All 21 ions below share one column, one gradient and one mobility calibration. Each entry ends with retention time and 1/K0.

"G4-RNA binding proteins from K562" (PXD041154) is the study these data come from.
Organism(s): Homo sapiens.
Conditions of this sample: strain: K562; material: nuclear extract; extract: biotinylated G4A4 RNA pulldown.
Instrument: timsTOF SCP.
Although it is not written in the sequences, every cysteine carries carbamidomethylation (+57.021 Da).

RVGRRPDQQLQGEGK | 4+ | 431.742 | 7.3 min | 0.740
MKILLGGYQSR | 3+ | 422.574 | 21.9 min | 0.740
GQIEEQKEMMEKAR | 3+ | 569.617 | 14.0 min | 0.838
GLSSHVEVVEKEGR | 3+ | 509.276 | 13.5 min | 0.809
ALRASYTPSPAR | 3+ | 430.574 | 12.5 min | 0.761
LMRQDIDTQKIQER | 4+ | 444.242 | 14.3 min | 0.772
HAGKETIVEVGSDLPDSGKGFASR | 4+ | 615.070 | 20.7 min | 0.934
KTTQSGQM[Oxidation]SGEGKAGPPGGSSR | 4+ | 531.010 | 5.3 min | 0.829
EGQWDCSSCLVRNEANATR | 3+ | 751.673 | 21.2 min | 0.913
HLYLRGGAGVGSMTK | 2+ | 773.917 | 15.5 min | 1.029
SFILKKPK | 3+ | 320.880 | 12.0 min | 0.664
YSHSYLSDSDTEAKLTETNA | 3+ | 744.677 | 20.4 min | 0.879
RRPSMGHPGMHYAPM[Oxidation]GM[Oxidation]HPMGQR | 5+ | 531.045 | 10.9 min | 0.864
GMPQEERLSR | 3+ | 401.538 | 12.4 min | 0.697
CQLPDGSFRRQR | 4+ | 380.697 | 13.3 min | 0.708
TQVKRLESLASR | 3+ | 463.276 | 14.4 min | 0.763
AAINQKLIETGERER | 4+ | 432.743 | 16.4 min | 0.758
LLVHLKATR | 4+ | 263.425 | 13.9 min | 0.636
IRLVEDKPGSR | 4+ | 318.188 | 11.0 min | 0.680
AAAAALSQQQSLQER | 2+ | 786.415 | 15.8 min | 1.020
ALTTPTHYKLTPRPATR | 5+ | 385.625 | 14.0 min | 0.746